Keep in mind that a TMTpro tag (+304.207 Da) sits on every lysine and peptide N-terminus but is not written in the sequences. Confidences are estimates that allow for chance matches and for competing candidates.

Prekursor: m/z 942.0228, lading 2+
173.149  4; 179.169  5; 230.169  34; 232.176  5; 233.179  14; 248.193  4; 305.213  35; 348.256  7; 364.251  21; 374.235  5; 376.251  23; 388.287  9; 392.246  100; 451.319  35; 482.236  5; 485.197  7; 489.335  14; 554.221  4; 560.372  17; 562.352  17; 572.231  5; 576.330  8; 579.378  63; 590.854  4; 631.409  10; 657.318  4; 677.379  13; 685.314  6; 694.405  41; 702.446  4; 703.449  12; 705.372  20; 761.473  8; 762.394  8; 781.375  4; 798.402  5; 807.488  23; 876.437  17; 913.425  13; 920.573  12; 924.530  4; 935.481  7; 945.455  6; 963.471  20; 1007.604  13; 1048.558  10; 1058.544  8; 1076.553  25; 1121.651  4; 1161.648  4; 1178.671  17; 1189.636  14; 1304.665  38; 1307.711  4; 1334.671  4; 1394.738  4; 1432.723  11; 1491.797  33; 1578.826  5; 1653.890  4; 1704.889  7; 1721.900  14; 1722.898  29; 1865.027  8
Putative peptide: SPSEGNSLLDQK
Match probability: 0.99
Modifications: only the fixed ones; Chemical formula: C68[13C]14H137N17[15N]4O28; Precursor mass error: +0.9 ppm; Share of listed intensity explained: 69%; Bond coverage: 11 of 11; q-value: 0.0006; Protein match: Cingulin-like protein 1 (Cgnl1, Q6AW69); Organism: Mus musculus; Observed mass: 1882.031 Da; Order taken from the database: none
Peak identities:
y1 451.319
y2 579.378
y3 694.405
y4 807.488
y5 920.573
y6 1007.604
y7 1121.651
y8 1178.671
y9 1307.711
y10 1394.738
y11 1491.797
b1 392.246
b3 576.330
b4 705.372
b5 762.394
b6 876.437
b7 963.471
b8 1076.553
b9 1189.636
b10 1304.665
b11 1432.723
y2-NH3 562.352
y3-NH3 677.379
y8-NH3 1161.648
b7-H2O 945.455
b8-H2O 1058.544
a1 364.251
a7 935.481
a8 1048.558
internal-PSEGN 485.197
internal-PSEGNS 572.231
tag ion 305.213

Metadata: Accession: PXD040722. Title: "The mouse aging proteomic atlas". Organism: Mus musculus. Recorded for this sample: strain: C57BL/6J; genotype: wild type; mixed in run: ages 6, 15, 24 and 30 months. Protein digestion was performed with trypsin. Data were collected on Orbitrap Fusion Lumos.